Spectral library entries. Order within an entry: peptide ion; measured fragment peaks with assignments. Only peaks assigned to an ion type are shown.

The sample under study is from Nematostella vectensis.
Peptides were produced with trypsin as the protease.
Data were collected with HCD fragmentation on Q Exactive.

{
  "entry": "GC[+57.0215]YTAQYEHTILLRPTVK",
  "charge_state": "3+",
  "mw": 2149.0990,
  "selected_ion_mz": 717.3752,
  "x": [190.06, 218.06, 237.12, 265.12, 381.12, 444.28, 482.17, 589.37, 600.38, 713.47, 735.43, 735.93, 790.45, 790.95, 799.46, 825.97, 834.97, 876.99, 885.50, 939.64, 958.02, 958.52, 967.03, 1040.68, 1177.74],
  "intensity": [166, 786, 102, 119, 111, 136, 53, 55, 134, 169, 123, 164, 93, 287, 308, 87, 655, 120, 764, 166, 145, 220, 999, 188, 169],
  "ion": ["a2", "b2", "internal YT-28", "internal YT", "b3", "y4", "b4", "y10^2", "y5", "y6", "y12^2", "y12^2+i", "y13-18^2", "y13-17^2", "y13^2", "y14-18^2", "y14^2", "y15-17^2", "y15^2", "y8", "y16-18^2", "y16-17^2", "y16^2", "y9", "y10"]
}
ID confidence: 0.99

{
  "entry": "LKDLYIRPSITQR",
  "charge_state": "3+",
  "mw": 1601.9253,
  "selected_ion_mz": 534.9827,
  "x": [129.11, 136.08, 175.12, 201.12, 242.19, 357.21, 497.29, 567.32, 623.87, 681.38, 701.39, 745.43],
  "intensity": [26, 166, 102, 61, 44, 24, 117, 111, 292, 999, 75, 159],
  "ion": ["immonium R", "immonium Y", "y1", "internal SI", "b2", "b3", "y12^3", "y9^2", "y10^2", "y11^2", "y6", "y12^2"]
}
ID confidence: 0.99